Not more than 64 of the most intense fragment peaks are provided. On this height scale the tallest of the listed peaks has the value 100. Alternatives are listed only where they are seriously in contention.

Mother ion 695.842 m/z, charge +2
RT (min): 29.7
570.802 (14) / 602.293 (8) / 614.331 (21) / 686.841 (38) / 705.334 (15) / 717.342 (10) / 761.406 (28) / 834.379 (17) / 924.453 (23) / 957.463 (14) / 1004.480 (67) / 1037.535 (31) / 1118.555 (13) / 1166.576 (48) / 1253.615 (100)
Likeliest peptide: HSELYFGPGEVR (confidence 99%)
Chemical formula: C63H91N17O19; Monoisotopic mass: 1389.6677 Da; Matched intensity: 68%; Stretches of unproven order: P8-R12
Marked peaks: 614.331 y6, 686.841 precursor-H2O(2+), 761.406 y7, 834.379 b7, 924.453 y8, 1037.535 y9, 1166.576 y10, 1253.615 y11

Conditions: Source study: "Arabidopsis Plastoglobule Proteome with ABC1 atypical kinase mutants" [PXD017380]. Sample origin: Arabidopsis thaliana. Experimental condition: strain: Col-0; time: 2.5 weeks growth; medium: soil, 16 hour photoperiod. The protease here was trypsin. Instrument for these spectra: Q Exactive.